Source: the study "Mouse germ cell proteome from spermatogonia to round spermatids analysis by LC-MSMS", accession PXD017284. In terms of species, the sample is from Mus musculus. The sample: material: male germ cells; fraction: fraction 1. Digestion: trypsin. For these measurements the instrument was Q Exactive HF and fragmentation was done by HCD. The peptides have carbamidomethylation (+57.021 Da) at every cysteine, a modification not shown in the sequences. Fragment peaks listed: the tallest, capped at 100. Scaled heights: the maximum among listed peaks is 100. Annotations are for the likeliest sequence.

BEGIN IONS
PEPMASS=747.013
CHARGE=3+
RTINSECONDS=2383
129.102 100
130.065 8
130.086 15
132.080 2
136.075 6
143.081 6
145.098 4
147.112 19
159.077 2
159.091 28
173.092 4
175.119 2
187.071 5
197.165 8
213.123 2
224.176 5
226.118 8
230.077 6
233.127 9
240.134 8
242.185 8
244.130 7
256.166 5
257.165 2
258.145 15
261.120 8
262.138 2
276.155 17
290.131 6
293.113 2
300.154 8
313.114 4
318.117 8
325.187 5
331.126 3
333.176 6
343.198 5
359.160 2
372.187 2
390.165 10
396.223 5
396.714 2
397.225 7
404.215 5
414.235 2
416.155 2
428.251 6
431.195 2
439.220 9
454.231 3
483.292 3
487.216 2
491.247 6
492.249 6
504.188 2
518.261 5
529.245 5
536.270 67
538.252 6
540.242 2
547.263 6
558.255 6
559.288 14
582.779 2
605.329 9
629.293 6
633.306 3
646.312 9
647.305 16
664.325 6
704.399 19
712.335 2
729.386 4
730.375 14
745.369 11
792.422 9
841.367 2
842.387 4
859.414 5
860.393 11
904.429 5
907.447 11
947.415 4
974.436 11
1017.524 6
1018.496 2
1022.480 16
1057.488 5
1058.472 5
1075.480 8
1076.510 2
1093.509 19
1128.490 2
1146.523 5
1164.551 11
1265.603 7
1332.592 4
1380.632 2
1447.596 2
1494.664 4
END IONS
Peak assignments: 129.10 y(1)-H2O+, 130.09 y(1)-NH3+, 136.08 Imm-Y, 143.08 int AA, 145.10 int TA-CO, 147.11 y(1)+, 159.08 int GE-CO, 159.09 Imm-W, 173.09 int TA, 187.07 int GE, 224.18 b(2)-H2O+, 226.12 int QP, 230.08 int NN[Deamidated], 242.19 b(2)+, 244.13 int DK, 258.15 y(2)-H2O+, 276.16 y(2)+, 293.11 int YE, 300.15 int LGE, 313.11 int NN[Deamidated]T-H2O, 331.13 int NN[Deamidated]T, 372.19 int DKQ, 390.17 int PYE, 396.71 y(6)++, 416.16 int WNN[Deamidated], 428.25 b(4)+, 431.20 int LGEM, 439.22 y(3)+, 454.23 y(7)++, 487.22 int DDKQ, 504.19 int GEMW, 518.26 y(4)-H2O+, 529.25 b(9)-H2O++, 536.27 y(4)+, 538.25 b(9)++, 547.26 y(9)++, 559.29 b(5)+, 582.78 y(10)++, 633.31 y(11)++, 646.31 y(5)-H2O+, 647.31 y(5)-NH3+, 664.33 y(5)+, 745.37 b(6)+, 792.42 y(6)+, 842.39 b(7)-NH3+, 859.41 b(7)+, 907.45 y(7)+, 974.44 b(8)+, 1022.48 y(8)+, 1057.49 b(9)-H2O+, 1058.47 b(9)-NH3+, 1075.48 b(9)+, 1093.51 y(9)+, 1146.52 b(10)+, 1164.55 y(10)+, 1265.60 y(11)+, 1332.59 b(12)+, 1380.63 y(12)+, 1447.60 b(13)+, 1494.66 y(13)+
Peptide call: KLGEMWNN[Deamidated]TAADDKQPYEK 70% or KLGEMWN[Deamidated]NTAADDKQPYEK 30%
Source protein: High mobility group protein B1 (Hmgb1, P63158) | Protein positions: 128-146 | Observed mass: 2238.017 Da